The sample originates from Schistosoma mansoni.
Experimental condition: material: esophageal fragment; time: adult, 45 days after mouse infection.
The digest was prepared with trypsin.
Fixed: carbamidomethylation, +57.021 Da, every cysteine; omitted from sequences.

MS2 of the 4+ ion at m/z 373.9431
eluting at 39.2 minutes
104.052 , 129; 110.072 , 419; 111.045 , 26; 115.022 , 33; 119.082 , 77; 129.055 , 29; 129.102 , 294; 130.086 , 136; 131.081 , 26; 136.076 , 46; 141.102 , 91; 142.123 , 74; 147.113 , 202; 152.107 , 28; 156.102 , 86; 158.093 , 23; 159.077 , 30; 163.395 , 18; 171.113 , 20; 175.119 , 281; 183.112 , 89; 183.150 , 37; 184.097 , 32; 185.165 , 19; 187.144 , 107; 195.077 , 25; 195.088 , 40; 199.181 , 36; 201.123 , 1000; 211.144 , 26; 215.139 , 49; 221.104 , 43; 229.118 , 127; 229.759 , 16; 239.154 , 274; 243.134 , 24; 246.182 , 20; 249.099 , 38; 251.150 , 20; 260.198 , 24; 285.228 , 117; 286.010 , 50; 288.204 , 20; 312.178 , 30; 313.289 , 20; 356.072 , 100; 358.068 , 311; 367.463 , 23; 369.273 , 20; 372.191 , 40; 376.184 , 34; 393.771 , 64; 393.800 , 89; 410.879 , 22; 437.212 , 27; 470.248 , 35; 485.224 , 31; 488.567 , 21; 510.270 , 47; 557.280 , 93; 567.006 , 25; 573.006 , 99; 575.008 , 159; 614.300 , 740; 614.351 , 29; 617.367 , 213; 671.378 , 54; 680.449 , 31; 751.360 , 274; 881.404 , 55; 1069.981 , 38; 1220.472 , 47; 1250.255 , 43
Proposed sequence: DLLTGLEHGSGTHR - 99%
Modified residues: none
Elemental formula: C62H101N21O22
Monoisotopic mass: 1491.7430 Da
Mass error: +0.2 ppm
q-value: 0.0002
Explained peaks:
m/z 175.119: y1 +R
m/z 312.178: y2 +H
m/z 470.248: y4 +GT
m/z 557.280: y5 +S
m/z 614.300: y6 +G
m/z 751.360: y7 +H
m/z 376.184: y7^2
m/z 229.118: b2 +DL
m/z 158.093: y1-NH3
m/z 201.123: a2
m/z 131.081: internal TG-CO
m/z 159.077: internal TG
m/z 171.113: internal GL
m/z 187.144: internal LT-CO
m/z 195.088: internal HG
m/z 215.139: internal LT
m/z 243.134: internal LE
m/z 437.212: internal GLEH
m/z 110.072: imm H